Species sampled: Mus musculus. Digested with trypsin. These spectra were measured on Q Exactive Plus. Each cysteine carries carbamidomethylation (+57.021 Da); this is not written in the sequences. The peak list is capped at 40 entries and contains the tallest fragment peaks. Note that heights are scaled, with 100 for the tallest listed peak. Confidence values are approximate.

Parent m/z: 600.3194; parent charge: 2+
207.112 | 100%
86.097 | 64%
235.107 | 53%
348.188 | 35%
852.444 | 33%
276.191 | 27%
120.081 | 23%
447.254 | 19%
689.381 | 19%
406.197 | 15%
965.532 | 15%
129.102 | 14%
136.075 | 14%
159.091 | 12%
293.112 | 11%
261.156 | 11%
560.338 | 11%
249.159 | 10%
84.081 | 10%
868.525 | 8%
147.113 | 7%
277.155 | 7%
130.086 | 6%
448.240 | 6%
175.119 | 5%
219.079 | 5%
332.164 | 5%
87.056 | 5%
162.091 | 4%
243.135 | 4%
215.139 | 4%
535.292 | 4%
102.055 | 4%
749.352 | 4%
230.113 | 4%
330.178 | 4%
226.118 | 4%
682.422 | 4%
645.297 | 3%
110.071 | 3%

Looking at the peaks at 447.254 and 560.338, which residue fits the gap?
The gap amounts to 113.084; the matching residue is leucine or isoleucine (L/I) at residue mass 113.084.

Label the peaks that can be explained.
[(207.112, "a(2)"), (86.097, "immonium L/I"), (235.107, "b(2)"), (348.188, "b(3)"), (852.444, "b(7)"), (120.081, "immonium F"), (447.254, "y(4)"), (689.381, "y(6)"), (406.197, "int LYE"), (965.532, "y(8)"), (129.102, "y(1)-H2O"), (136.075, "immonium Y"), (293.112, "int YE"), (261.156, "y(2)"), (560.338, "y(5)"), (249.159, "int LY-CO"), (84.081, "immonium K-NH3"), (147.113, "y(1)"), (277.155, "int LY"), (130.086, "y(1)-NH3"), (87.056, "immonium N"), (243.135, "int EI"), (215.139, "int EI-CO"), (102.055, "immonium E"), (330.178, "b(3)-H2O")]

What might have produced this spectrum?
SFLYEIVSNK
ID confidence: 99%